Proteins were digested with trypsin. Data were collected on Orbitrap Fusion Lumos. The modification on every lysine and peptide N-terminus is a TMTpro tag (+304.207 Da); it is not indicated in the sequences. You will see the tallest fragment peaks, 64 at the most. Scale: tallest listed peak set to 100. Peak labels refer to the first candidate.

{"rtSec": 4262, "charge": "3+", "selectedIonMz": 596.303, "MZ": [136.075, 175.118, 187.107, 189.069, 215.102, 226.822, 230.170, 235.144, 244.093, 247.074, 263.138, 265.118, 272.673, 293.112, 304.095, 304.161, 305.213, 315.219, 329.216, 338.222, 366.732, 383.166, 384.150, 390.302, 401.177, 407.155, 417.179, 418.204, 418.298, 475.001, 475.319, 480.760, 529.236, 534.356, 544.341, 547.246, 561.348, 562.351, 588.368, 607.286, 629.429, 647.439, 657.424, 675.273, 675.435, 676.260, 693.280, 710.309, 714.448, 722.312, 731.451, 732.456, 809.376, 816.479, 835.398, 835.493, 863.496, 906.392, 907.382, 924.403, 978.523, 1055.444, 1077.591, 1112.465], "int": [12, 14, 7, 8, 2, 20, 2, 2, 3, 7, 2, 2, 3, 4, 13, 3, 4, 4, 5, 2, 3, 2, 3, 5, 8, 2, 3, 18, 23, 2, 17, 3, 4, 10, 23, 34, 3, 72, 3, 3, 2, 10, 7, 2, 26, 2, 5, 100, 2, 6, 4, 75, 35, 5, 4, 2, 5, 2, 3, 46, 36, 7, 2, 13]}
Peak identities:
ion	m/z
y1 +R	175.118
y2 +E	304.161
y3 +N	418.204
y4 +E	547.246
y5 +Y	710.309
y6 +V	809.376
y7 +D	924.403
y8 +M	1055.444
y9 +G	1112.465
b1 +I	418.298
b2 +G	475.319
b3 +S	562.351
b4 +L	675.435
b5 +G	732.456
b6 +M	863.496
b7 +D	978.523
b8 +V	1077.591
y3-NH3	401.177
y4-H2O	529.236
y4-H2O++	265.118
y5-NH3	693.280
y7-H2O	906.392
y7-NH3	907.382
b3-H2O	544.341
b4-H2O	657.424
b5-H2O	714.448
a1	390.302
a3	534.356
a4	647.439
internal DV-CO	187.107
internal GM	189.069
internal DV	215.102
internal VY-CO	235.144
internal EN	244.093
internal MD	247.074
internal VY	263.138
internal YE	293.112
internal GMD	304.095
internal YEN	407.155
internal LGMD	417.179
immonium Y	136.075
intact tag	305.213
Candidate sequences:
1) IGSLGMDVYENER (prob. 99%)
Formula: C70[13C]7H124N18[15N]2O26S; Calculated mass: 1785.8892 Da; Explained intensity: 89%; Bonds covered: 12 of 12; Stretches of unproven order: none